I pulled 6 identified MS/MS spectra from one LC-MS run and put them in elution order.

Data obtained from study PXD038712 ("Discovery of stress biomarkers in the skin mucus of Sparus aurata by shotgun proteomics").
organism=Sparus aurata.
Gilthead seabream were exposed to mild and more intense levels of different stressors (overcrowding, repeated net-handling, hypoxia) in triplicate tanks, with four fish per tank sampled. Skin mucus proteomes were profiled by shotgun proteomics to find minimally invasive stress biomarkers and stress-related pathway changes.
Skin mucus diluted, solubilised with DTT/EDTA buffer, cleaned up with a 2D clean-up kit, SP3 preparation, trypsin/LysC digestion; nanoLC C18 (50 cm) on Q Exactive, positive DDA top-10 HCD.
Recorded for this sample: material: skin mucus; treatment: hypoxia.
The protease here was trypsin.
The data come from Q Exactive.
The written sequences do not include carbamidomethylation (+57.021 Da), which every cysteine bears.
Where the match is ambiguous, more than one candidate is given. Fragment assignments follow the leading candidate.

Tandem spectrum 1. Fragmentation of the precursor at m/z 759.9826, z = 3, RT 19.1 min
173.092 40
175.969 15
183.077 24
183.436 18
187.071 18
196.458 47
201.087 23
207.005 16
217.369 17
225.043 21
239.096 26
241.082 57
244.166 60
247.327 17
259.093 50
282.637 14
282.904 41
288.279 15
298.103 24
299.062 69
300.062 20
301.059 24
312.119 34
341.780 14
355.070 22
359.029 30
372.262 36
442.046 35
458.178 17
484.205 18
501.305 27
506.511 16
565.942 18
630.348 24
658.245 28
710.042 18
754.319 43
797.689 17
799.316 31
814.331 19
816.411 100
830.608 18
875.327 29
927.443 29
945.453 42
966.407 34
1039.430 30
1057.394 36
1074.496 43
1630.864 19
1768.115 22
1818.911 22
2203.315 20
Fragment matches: {"244.166": "y2", "372.262": "y3", "501.305": "y4", "630.348": "y5", "816.411": "y7", "945.453": "y8", "1074.496": "y9", "1039.430": "y17(2+)", "201.087": "b2", "927.443": "y8-H2O", "183.077": "b2-H2O", "312.119": "b3-H2O", "799.316": "b7-H2O", "1057.394": "b9-H2O", "658.245": "b11-H2O(2+)", "173.092": "a2", "187.071": "EG internal", "241.082": "EE-H2O internal", "259.093": "EE internal"}
Assignment: EAEEDKDEEEEEGEEEKPK [0.90]
Bond coverage: 8 of 18
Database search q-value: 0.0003
Organism: Sparus aurata
Observed mass: 2276.926 Da
Stretches of unproven order: E1-A2, E3-E10, G13-E14, P18-K19

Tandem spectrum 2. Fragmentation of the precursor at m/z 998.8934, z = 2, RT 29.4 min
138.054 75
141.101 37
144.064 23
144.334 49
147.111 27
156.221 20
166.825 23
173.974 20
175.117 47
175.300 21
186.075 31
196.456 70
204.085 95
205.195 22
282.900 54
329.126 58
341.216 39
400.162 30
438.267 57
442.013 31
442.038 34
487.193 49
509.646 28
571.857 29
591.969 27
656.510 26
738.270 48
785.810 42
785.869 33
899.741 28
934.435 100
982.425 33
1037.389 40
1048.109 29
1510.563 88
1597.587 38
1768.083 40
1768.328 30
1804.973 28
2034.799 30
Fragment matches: {"147.111": "y1", "738.270": "y6", "1037.389": "y9", "1510.563": "y14", "1597.587": "y15", "329.126": "b3", "400.162": "b4", "487.193": "b5", "141.101": "a2"}
Assignment: APCASPDSSSPMACNDSDK [0.90]
Bond coverage: 6 of 18
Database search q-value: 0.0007
Organism: Sparus aurata
Observed mass: 1995.772 Da
Stretches of unproven order: A1-C3, P6-S10, P11-A13, C14-D18

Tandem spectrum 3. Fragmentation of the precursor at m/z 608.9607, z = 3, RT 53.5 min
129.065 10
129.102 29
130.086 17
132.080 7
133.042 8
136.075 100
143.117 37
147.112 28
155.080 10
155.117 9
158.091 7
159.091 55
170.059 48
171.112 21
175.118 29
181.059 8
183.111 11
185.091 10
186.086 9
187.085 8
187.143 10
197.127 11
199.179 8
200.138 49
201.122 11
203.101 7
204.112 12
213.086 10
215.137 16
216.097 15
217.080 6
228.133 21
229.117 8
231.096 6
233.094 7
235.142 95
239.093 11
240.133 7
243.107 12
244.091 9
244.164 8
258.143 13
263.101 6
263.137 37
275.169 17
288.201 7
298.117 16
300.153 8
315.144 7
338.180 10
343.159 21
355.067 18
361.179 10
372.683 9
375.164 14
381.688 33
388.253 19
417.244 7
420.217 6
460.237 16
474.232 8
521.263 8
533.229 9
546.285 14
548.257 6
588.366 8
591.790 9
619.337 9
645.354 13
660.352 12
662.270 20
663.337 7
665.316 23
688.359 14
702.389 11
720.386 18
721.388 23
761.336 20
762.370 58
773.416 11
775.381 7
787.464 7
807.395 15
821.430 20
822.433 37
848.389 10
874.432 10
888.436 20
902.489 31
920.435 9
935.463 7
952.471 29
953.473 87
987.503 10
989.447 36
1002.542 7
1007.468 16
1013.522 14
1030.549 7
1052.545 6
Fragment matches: {"175.118": "y1", "420.217": "y4", "521.263": "y5", "665.316": "y7", "762.370": "y8", "381.688": "y8(2+)", "920.435": "y10", "1007.468": "y11", "171.112": "b2", "258.143": "b3", "158.091": "y1-NH3", "372.683": "y8-H2O(2+)", "240.133": "b3-H2O", "143.117": "a2", "343.159": "SSAP internal", "375.164": "PYN internal", "474.232": "PYNV internal", "136.075": "immonium Y"}
Assignment: GISSPYNVSSAPGSTTGSR [0.99]
Bond coverage: 9 of 18
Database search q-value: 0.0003
Organism: Sparus aurata
Observed mass: 1823.860 Da
Stretches of unproven order: G1-I2, S4-V8, S10-A11, G13-S14, T16-S18
Probably mixed in: YVMTTTTLER/2 at m/z 607.81, with b2 263.137, y3 417.244, y5 619.337, y6 720.386, y7 821.430, y8 952.471

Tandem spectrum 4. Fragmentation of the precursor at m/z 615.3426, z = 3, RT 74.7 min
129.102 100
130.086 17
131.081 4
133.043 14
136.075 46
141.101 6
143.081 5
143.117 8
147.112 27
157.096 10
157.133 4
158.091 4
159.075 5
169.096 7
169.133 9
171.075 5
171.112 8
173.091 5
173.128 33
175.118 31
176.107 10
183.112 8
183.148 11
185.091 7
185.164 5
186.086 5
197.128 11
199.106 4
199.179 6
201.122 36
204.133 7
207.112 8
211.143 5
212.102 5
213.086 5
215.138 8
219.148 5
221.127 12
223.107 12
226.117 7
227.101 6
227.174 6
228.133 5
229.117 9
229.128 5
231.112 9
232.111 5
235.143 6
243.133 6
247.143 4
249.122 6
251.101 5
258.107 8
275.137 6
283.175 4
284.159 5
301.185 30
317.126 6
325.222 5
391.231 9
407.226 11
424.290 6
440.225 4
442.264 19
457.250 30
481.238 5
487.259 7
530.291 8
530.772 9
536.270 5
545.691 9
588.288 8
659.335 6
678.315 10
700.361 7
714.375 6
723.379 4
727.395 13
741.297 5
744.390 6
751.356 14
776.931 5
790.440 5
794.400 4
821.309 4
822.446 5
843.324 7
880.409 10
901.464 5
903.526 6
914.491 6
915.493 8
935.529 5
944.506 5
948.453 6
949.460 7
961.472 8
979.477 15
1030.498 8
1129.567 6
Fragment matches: {"147.112": "y1", "204.133": "y2", "301.185": "y3", "530.291": "y6", "659.335": "y7", "901.464": "y9", "1030.498": "y10", "1129.567": "y11", "727.395": "y14(2+)", "776.931": "y15(2+)", "391.231": "b3", "129.102": "y1-H2O", "130.086": "y1-NH3", "283.175": "y3-H2O", "284.159": "y3-NH3", "221.127": "y5-H2O(2+)", "275.137": "b2-NH3", "258.107": "EAG internal", "325.222": "PVK internal", "424.290": "VPVK internal", "136.075": "immonium Y"}
Assignment: KYVPVKVEELEAGTPGK [0.99]
Bond coverage: 10 of 16
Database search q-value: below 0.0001
Organism: Sparus aurata
Observed mass: 1843.006 Da
Stretches of unproven order: K1-Y2, P4-K6, E9-L10, A12-T14

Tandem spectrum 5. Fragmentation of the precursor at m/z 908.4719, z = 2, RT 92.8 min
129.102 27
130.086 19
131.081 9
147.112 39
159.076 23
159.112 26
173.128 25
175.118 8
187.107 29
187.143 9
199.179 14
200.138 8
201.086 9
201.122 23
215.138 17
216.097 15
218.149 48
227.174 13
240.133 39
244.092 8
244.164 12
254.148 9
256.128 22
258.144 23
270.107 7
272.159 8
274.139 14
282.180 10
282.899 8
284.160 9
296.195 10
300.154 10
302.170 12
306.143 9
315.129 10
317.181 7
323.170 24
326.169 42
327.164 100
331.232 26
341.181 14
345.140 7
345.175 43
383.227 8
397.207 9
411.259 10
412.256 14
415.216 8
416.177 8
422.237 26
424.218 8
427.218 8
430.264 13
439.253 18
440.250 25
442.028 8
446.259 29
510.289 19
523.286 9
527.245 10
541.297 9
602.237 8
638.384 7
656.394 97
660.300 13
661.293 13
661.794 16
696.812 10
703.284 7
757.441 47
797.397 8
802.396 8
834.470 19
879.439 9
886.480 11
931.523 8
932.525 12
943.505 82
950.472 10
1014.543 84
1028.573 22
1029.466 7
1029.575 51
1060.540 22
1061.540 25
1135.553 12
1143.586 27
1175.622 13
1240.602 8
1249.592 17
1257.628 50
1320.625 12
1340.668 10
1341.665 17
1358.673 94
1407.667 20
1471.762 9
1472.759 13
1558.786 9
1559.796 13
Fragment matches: {"147.112": "y1", "218.149": "y2", "331.232": "y3", "446.259": "y4", "656.394": "y6", "757.441": "y7", "886.480": "y8", "943.505": "y9", "1014.543": "y10", "1143.586": "y11", "1257.628": "y12", "1358.673": "y13", "1471.762": "y14", "1558.786": "y15", "159.076": "b2", "258.144": "b3", "345.175": "b4", "802.396": "b8", "129.102": "y1-H2O", "130.086": "y1-NH3", "200.138": "y2-H2O", "201.122": "y2-NH3", "638.384": "y6-H2O", "1240.602": "y12-NH3", "1340.668": "y13-H2O", "240.133": "b3-H2O", "327.164": "b4-H2O", "440.250": "b5-H2O", "541.297": "b6-H2O", "131.081": "a2", "317.181": "a4", "159.112": "SV-CO internal", "187.107": "SV internal", "187.143": "IT-CO internal", "201.086": "EA internal", "215.138": "IT internal", "216.097": "TN internal", "244.092": "NE internal", "256.128": "SVS-H2O internal", "274.139": "SVS internal", "284.160": "SIT-H2O internal", "300.154": "DIA internal", "302.170": "SIT internal", "315.129": "NEA internal", "326.169": "PLD internal", "345.140": "TNE internal", "416.177": "TNEA internal", "427.218": "TPLD internal", "439.253": "PLDI internal", "510.289": "PLDIA internal", "1472.759": "y14 isotope", "1559.796": "y15 isotope"}
Assignment: ASVSITNEAGETPLDIAK [0.99]
Bond coverage: 15 of 17
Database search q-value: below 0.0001
Organism: Sparus aurata
Observed mass: 1814.929 Da
Stretches of unproven order: A1-S2, P13-L14

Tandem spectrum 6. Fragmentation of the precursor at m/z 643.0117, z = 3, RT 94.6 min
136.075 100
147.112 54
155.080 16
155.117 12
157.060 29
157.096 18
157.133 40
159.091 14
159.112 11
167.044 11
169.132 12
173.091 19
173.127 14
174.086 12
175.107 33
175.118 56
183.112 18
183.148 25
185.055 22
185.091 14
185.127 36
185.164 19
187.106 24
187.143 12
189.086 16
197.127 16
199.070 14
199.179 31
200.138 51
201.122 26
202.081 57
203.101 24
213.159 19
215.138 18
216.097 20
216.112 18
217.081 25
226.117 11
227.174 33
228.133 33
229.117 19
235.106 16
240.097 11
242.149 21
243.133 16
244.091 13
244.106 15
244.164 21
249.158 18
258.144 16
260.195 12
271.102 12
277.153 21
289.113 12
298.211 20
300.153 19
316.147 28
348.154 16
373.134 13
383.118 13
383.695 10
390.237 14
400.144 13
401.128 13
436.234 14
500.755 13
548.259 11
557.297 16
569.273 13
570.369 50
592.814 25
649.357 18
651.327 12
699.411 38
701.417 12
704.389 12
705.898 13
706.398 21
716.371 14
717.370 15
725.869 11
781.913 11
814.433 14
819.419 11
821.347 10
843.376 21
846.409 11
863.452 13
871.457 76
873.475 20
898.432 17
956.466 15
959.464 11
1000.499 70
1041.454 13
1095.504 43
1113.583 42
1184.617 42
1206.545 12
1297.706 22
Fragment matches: {"175.118": "y1", "570.369": "y5", "699.411": "y6", "871.457": "y8", "436.234": "y8(2+)", "1000.499": "y9", "500.755": "y9(2+)", "557.297": "y10(2+)", "1184.617": "y11", "592.814": "y11(2+)", "1297.706": "y12", "649.357": "y12(2+)", "705.898": "y13(2+)", "202.081": "b2", "289.113": "b3", "814.433": "b8", "185.055": "b2-NH3", "271.102": "b3-H2O", "400.144": "b4-H2O", "401.128": "b4-NH3", "174.086": "a2", "298.211": "LLA internal", "300.153": "LEG internal", "316.147": "SEV internal", "706.398": "y13(2+) isotope"}
Assignment: SNSEVLLALEGDEPAVKR [0.99]
Bond coverage: 11 of 17
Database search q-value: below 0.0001
Organism: Sparus aurata
Observed mass: 1926.013 Da
Stretches of unproven order: S1-N2, E4-V5, G11-D12, P14-K17